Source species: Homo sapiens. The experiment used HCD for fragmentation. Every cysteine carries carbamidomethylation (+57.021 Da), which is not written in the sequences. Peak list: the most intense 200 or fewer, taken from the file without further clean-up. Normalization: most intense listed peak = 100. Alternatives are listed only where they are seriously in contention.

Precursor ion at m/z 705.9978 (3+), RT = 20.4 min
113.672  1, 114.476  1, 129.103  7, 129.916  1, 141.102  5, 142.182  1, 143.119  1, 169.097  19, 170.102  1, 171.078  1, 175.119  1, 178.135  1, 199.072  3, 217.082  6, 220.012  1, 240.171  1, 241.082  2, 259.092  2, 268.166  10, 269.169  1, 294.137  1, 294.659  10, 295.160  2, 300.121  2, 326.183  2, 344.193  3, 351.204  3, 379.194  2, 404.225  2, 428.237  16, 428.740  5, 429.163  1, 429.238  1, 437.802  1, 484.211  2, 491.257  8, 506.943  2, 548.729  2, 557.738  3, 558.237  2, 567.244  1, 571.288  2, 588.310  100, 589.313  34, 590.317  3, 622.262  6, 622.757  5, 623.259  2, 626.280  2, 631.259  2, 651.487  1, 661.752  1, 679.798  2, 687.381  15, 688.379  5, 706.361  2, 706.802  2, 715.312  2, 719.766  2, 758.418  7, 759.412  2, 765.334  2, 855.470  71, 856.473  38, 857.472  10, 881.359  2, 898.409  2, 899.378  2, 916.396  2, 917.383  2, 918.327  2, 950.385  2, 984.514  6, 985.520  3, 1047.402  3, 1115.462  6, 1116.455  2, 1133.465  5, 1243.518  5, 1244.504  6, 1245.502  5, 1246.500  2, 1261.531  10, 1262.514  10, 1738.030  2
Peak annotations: 141.10 [internal PA-CO] | 169.10 [internal PA] | 170.10 [internal PA M+1] | 175.12 [y(1)] | 199.07 [b(2)-NH3] | 217.08 [internal SE] | 241.08 [internal EE-H2O] | 259.09 [internal EE] | 268.17 [internal PAV] | 269.17 [internal PAV M+1] | 294.66 [y(6)++] | 295.16 [y(6)++ M+1] | 300.12 [internal PSD] | 326.18 [b(3)-H2O] | 344.19 [b(3)] | 404.23 [y(4)] | 428.24 [y(9)++] | 428.74 [y(9)++ M+1] | 429.16 [internal PSDE] | 429.24 [y(9)++ M+2] | 491.26 [y(5)] | 557.74 [b(11)-H2O++] | 558.24 [b(11)-H2O++ M+1] | 571.29 [y(6)-NH3] | 588.31 [y(6)] | 589.31 [y(6) M+1] | 590.32 [y(6) M+2] | 622.26 [b(12)-H2O++] | 626.28 [b(6)-NH3] | 631.26 [b(12)++] | 679.80 [b(13)++] | 687.38 [y(7)] | 688.38 [y(7) M+1] | 715.31 [b(14)++] | 758.42 [y(8)] | 855.47 [y(9)] | 856.47 [y(9) M+1] | 857.47 [y(9) M+2] | 899.38 [b(9)-NH3] | 916.40 [b(9)] | 984.51 [y(10)] | 985.52 [y(10) M+1] | 1115.46 [b(11)-NH3] | 1243.52 [b(12)-H2O] | 1244.50 [b(12)-NH3] | 1245.50 [b(12)-NH3 M+1] | 1246.50 [b(12)-NH3 M+2] | 1261.53 [b(12)]
Potential peptides:
* QSKPSDEGSSEEPAVPSGTAR (90%)
Modifications: none | Elemental formula: C85H138N26O37 | Explained intensity: 85% | Bonds covered: 10 of 20